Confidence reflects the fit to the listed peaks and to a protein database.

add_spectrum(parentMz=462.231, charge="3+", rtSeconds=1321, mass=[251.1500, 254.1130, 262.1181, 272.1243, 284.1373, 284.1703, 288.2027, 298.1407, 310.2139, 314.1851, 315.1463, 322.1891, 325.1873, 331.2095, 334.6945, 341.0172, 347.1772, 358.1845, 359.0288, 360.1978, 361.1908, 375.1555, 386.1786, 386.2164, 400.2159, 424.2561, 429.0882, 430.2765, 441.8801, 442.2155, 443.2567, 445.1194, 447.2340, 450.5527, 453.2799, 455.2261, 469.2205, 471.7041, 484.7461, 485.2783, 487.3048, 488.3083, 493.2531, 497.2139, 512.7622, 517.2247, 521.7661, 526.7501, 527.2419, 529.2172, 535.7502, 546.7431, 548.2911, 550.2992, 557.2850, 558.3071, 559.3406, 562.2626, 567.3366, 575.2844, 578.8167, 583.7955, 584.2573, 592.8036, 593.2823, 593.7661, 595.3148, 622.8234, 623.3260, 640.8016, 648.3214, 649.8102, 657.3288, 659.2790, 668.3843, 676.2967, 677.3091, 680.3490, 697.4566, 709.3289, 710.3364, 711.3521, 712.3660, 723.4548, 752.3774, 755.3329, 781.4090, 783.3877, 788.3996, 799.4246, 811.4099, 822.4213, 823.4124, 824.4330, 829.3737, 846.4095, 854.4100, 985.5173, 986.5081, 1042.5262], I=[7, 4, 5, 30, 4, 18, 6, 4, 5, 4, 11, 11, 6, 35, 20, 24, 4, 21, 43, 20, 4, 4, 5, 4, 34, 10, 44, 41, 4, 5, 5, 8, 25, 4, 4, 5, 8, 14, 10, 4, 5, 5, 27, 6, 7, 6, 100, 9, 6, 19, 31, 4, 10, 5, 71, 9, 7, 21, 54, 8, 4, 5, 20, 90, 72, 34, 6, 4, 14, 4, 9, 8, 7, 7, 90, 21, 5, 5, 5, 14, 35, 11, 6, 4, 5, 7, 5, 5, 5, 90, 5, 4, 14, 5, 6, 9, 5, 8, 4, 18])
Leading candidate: AEAAGWMTHVVGR (0.99)
Elemental formula: C60H93N19O17S | Backbone bonds with an ion: 10 of 12
Peak annotations: 254.1130 = b3-H2O, 272.1243 = b3, 284.1703 = y5^2, 314.1851 = y3-NH3, 315.1463 = int. AGW, 331.2095 = y3, 334.6945 = y6^2, 400.2159 = y7^2, 430.2765 = y4, 469.2205 = int. MTHV, 484.7461 = y8-NH3^2, 493.2531 = y8^2, 512.7622 = y9-H2O^2, 521.7661 = y9^2, 557.2850 = y10^2, 567.3366 = y5, 583.7955 = y11-H2O^2, 592.8036 = y11^2, 648.3214 = y12-H2O^2, 657.3288 = y12^2, 668.3843 = y6, 781.4090 = y7-H2O, 799.4246 = y7, 1042.5262 = y9

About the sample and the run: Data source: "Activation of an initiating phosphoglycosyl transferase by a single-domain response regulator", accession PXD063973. Species sampled: Myxococcus xanthus DK 1622. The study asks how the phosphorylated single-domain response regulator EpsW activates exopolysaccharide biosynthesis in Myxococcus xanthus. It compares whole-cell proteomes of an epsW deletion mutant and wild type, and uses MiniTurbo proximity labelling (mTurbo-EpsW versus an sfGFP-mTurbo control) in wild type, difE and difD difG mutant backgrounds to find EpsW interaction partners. Sample details: strain: DK1622 background; material: cells. The protease used was trypsin. Peptides were fragmented with HCD and the spectra were recorded on Orbitrap Exploris 480.